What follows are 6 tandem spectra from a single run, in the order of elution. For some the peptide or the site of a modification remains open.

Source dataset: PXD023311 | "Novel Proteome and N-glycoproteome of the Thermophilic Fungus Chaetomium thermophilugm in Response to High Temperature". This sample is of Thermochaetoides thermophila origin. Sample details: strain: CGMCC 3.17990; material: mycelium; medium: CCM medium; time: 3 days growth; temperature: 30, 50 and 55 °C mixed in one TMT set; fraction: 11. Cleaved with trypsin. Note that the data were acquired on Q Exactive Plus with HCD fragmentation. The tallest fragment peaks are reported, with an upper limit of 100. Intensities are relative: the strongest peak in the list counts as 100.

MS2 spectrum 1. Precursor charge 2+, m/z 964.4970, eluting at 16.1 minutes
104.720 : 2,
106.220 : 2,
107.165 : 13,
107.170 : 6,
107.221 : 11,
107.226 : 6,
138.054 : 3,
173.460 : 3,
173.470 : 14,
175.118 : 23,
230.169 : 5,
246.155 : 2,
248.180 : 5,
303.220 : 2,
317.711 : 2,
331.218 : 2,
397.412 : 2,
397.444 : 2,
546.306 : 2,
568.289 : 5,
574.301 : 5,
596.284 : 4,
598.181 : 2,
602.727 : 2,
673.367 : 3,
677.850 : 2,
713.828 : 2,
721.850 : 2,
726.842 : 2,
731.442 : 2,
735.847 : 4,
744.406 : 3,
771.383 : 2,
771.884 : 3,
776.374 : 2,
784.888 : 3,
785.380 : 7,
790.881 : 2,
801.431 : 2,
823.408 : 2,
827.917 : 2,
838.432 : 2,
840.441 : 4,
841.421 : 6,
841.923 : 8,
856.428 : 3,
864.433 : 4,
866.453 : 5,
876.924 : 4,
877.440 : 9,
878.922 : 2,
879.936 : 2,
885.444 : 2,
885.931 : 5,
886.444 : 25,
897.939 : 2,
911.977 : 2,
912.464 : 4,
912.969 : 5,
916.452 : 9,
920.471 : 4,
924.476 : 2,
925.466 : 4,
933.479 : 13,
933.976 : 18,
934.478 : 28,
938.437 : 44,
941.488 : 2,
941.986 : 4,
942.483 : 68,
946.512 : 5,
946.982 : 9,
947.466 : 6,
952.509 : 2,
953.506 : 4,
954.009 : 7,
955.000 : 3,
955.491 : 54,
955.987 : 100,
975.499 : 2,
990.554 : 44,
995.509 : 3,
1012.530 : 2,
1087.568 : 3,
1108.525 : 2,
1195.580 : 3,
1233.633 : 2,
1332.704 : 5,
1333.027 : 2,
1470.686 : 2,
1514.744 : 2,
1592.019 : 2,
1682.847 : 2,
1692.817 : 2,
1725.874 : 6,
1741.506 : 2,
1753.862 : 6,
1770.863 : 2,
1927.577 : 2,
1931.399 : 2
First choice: (tmt)-TNEVAGDGTTTATVLAR plus a sodium ion in place of a proton (+21.982 Da), site not determined - 90%
Peak labels: y1 175.118 | y2 246.155 | y7 731.442 | y10 990.554 | y14^2 677.850 | b1 331.218 | b3 574.301 | b4 673.367 | b5 744.406 | b6 801.431 | b7 938.437 | b13 1470.686 | b15 1682.847 | b16 1753.862 | y16-17^2 790.881 | a1 303.220 | a3 546.306 | a16 1725.874 | precursor-18^2 955.491 | precursor-17^2 955.987 | intact tag 230.169

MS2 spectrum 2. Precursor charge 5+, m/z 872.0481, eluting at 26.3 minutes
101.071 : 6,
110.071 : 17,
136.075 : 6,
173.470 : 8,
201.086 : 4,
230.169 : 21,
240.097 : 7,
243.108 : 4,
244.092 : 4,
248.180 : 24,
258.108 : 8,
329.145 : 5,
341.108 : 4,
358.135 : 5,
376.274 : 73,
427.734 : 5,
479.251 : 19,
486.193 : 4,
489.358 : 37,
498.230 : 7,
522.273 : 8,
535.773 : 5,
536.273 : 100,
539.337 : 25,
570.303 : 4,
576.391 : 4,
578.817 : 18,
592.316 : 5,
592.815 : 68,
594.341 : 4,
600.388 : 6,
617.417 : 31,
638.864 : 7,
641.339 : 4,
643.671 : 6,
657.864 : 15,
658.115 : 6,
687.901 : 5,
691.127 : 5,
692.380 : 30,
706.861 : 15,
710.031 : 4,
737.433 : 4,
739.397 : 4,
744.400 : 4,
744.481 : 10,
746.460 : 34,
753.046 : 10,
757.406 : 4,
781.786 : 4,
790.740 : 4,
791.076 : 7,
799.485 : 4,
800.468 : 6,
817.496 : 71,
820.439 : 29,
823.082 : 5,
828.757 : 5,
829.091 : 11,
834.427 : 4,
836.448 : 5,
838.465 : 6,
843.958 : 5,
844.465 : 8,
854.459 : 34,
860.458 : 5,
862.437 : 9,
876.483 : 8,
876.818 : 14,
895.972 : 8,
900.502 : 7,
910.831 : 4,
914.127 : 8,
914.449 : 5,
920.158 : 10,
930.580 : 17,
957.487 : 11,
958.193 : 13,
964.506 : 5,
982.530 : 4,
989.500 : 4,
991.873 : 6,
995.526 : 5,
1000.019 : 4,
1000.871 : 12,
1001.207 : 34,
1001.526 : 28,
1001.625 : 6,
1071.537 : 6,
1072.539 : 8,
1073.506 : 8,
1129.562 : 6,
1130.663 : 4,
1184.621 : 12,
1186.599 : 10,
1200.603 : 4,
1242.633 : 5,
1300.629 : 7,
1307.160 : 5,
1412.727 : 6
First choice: (tmt)-IYADQHNIPMPPLAHAEELNQQQNDQEAIAEQLK(tmt) picked at isotope +1 - 90%
Peak labels: y1 376.274 | y2 489.358 | y3 617.417 | y4 746.460 | y5 817.496 | y6 930.580 | y7 1001.625 | y8 1130.663 | y11^2 744.400 | b4 692.380 | b5 820.439 | b6^2 479.251 | b7 1071.537 | b7^2 536.273 | b8 1184.621 | b8^2 592.815 | b9^2 641.339 | b10 1412.727 | b10^2 706.861 | b13^2 860.458 | b14^2 895.972 | b15^2 964.506 | b16^2 1000.019 | b17^3 710.031 | b18^3 753.046 | b19^3 790.740 | b20^2 1242.633 | b20^3 828.757 | b22^3 914.127 | y3-17 600.388 | y5-18 799.485 | y5-17 800.468 | int AE 201.086 | int QE-18 240.097 | int NQ 243.108 | int DQ 244.092 | int QE 258.108 | int QEA 329.145 | int QND 358.135 | int QQND 486.193 | immonium Q 101.071 | immonium H 110.071 | immonium Y 136.075 | intact tag 230.169 | b19^3 M+1 791.076 | b20^3 M+1 829.091 | b7 M+1 1072.539

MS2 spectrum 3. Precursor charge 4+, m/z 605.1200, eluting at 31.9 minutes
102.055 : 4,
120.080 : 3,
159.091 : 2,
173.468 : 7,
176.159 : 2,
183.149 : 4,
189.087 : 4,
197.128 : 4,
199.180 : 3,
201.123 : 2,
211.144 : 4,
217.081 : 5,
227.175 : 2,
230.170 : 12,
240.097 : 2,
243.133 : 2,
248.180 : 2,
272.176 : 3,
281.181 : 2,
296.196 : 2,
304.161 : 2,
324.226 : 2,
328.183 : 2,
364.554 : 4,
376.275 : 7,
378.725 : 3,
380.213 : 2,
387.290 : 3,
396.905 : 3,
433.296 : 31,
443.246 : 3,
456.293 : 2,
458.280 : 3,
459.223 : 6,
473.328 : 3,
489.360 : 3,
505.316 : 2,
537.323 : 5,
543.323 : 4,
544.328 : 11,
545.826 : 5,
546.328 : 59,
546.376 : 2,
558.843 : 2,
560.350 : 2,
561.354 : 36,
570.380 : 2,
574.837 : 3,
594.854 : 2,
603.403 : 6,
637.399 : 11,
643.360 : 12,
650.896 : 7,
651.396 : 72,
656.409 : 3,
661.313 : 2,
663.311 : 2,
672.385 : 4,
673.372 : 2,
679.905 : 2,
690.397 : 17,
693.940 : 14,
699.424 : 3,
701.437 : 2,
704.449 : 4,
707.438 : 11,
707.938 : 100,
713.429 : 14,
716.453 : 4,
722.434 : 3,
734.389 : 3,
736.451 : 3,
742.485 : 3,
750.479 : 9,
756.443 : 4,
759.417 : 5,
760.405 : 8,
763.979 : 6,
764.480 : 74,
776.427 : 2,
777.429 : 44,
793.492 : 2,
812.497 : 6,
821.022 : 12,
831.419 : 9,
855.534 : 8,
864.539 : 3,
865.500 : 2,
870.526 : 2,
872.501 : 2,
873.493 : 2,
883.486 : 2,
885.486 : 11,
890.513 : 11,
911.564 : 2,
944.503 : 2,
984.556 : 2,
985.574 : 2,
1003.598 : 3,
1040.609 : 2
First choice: no peptide assigned

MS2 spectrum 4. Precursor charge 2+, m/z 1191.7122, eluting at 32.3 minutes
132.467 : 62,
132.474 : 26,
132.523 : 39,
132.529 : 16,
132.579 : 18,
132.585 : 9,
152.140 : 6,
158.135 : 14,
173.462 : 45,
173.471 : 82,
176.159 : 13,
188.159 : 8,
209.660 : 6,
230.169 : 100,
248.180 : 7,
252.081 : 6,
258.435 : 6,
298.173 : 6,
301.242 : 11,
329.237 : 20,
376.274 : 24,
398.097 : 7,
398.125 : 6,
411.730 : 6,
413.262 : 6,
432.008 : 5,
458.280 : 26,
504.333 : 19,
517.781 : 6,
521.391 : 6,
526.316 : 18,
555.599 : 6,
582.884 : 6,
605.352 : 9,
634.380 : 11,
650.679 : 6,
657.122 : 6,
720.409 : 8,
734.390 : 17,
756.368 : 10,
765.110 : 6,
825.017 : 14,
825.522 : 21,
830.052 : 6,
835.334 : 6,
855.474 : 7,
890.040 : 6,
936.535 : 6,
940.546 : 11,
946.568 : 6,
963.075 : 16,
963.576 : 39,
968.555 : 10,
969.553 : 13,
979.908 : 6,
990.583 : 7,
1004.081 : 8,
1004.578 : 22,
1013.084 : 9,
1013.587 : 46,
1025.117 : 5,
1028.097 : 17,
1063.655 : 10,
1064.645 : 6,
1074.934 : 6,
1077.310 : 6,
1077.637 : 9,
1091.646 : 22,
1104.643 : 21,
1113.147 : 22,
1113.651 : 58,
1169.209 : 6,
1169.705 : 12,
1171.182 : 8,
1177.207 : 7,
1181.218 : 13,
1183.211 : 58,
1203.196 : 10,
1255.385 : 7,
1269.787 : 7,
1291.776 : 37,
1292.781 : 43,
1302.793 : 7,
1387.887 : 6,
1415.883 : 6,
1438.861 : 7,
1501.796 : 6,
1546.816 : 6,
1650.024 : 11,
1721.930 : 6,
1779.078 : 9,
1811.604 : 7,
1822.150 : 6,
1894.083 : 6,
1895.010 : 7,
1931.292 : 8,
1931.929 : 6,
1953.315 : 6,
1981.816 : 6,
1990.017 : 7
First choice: (tmt)-VEFEK(tmt)PLILLSEQK(tmt) and a sodium ion in place of a proton (+21.982 Da), position not fixed by the fragments - 90%
Peak labels: y1 376.274 | y2 504.333 | y5 855.474 | y6 968.555 | y9 1291.776 | y10^2 825.017 | y12^2 963.075 | b1 329.237 | b2 458.280 | b3 605.352 | b4 734.390 | b5 1091.646 | b13^2 1004.081 | a1 301.242 | a5 1063.655 | intact tag 230.169 | y10^2 M+1 825.522 | y9 M+1 1292.781

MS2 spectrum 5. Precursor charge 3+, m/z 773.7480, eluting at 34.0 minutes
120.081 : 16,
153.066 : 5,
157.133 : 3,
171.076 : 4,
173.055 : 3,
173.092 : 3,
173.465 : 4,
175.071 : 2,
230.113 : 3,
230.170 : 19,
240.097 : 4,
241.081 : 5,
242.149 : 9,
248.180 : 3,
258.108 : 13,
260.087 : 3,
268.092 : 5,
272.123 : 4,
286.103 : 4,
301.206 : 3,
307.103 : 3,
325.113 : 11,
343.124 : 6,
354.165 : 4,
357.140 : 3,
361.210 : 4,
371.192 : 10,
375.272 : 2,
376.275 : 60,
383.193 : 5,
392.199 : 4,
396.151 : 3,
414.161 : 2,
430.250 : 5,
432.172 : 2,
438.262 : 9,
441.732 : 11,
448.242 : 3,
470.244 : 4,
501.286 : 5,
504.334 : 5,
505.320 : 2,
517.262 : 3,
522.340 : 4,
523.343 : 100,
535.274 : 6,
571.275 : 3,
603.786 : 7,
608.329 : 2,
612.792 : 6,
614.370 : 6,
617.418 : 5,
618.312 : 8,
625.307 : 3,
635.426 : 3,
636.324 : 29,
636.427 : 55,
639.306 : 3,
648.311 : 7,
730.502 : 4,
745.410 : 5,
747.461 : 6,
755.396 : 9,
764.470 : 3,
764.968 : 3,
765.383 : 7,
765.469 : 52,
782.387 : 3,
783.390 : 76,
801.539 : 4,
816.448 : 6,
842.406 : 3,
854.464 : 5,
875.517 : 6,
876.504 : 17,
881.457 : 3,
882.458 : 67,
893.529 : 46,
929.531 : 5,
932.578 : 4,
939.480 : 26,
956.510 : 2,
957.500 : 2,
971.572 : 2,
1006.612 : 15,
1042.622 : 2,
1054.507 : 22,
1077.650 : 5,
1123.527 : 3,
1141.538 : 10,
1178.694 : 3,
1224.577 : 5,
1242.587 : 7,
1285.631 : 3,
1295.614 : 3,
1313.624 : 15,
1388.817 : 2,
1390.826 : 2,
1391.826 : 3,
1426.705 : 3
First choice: (tmt)-MSSTFVGN(deam)STAIQELFK(tmt) - 99%
Peak labels: y1 376.275 | y2 523.343 | y3 636.427 | y4 765.469 | y5 893.529 | y6 1006.612 | y7 1077.650 | y8 1178.694 | b1 361.210 | b2 448.242 | b3 535.274 | b4 636.324 | b5 783.390 | b6 882.458 | b7 939.480 | b8 1054.507 | b9 1141.538 | b10 1242.587 | b11 1313.624 | b12 1426.705 | y4-18 747.461 | y5-18 875.517 | y5-17 876.504 | y5-18^2 438.262 | b3-18 517.262 | b4-18 618.312 | b5-18 765.383 | b9-18 1123.527 | b10-18 1224.577 | b11-18 1295.614 | a4 608.329 | a5 755.396 | a6 854.464 | a11 1285.631 | int GN(deam) 173.055 | int TA 173.092 | int SS 175.071 | int QE-28 230.113 | int QE-18 240.097 | int IQ 242.149 | int QE 258.108 | int GN(deam)S 260.087 | int VGN(deam) 272.123 | int IQE 371.192 | immonium F 120.081 | intact tag 230.170

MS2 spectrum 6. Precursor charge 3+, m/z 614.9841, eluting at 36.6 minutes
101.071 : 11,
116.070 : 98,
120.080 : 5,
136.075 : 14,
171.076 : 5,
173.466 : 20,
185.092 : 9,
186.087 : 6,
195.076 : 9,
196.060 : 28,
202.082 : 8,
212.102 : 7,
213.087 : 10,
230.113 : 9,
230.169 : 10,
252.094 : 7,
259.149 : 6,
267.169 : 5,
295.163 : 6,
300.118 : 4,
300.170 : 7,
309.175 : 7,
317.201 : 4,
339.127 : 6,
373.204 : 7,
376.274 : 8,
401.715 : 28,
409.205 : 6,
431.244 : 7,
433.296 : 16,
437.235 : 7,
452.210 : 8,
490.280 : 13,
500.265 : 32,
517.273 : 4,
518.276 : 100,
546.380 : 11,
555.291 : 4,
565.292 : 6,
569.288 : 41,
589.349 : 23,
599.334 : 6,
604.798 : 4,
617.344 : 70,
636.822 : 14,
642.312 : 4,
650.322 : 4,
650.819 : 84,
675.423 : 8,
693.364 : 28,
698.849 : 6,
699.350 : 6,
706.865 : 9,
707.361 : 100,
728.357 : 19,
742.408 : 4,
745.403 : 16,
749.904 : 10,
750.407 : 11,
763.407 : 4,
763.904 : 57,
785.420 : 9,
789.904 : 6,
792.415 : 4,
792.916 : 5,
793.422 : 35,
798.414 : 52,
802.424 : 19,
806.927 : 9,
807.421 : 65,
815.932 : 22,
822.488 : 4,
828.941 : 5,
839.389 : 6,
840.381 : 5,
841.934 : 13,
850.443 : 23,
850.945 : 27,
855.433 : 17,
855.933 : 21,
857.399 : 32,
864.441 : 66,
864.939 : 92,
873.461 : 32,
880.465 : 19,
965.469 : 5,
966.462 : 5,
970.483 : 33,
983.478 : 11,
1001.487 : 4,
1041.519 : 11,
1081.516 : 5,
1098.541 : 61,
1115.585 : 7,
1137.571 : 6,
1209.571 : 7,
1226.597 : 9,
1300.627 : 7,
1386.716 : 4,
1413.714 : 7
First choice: unknown